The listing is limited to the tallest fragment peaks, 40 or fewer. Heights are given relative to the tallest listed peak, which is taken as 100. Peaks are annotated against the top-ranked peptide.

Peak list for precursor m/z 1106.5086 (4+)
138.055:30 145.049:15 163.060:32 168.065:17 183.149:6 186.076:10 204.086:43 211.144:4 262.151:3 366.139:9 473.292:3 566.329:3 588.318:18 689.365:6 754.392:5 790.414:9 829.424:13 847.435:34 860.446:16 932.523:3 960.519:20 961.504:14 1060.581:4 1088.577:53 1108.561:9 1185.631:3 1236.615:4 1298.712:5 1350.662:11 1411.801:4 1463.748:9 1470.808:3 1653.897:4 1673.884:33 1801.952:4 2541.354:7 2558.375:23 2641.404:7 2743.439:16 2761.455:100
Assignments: y2 +SR (262.151), y13 (1470.808), b3 +[TMT6plex]-TAA (473.292), b4 +D (588.318), b5 +T (689.365), b6 +T (790.414), b7 +G (847.435), b8 +L (960.519), b9 +Q (1088.577), b10 +P (1185.631), b11 +I (1298.712), b12 +L (1411.801), b14 +NQ (1653.897), b7-H2O (829.424), a8 (932.523), a9 (1060.581), oxonium HexNAc fragment (138.055), oxonium HexNAc-2H2O (168.065), oxonium HexNAc-H2O (186.076), oxonium HexNAc (204.086), oxonium HexHexNAc (366.139), Y0 (2558.375), Y1 (2761.455), internal-PI-CO (183.149), internal-PI (211.144), internal-PILNQ (566.329)
Plausible peptides:
  [TMT6plex]-TAADTTGLQPILNQFTPAN[Glycan:HexNAc2Hex9]ISR - good
Modifications: a TMT 6/10/11-plex tag on the N-terminus and an N-glycan of composition HexNAc2Hex9 on N19 | Molecular formula: C179[13C]4H301N32[15N]O91 | Calculated mass: 4422.0045 Da | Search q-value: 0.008 | From protein: Integrin alpha-V (ITGAV, P06756) | Residues: 597-618

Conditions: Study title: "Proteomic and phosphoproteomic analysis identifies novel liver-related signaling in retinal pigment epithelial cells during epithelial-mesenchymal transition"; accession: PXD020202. Material from Homo sapiens was analysed. Experimental condition: strain: hiPSC-derived retinal pigment epithelium (from IMR-90 fibroblast iPSCs); material: cells. Proteins were proteolysed with trypsin. The experiment used Q Exactive as its mass spectrometer. The peak lists were processed by MaxQuant, which moves fragments of known charge to their 1+ m/z.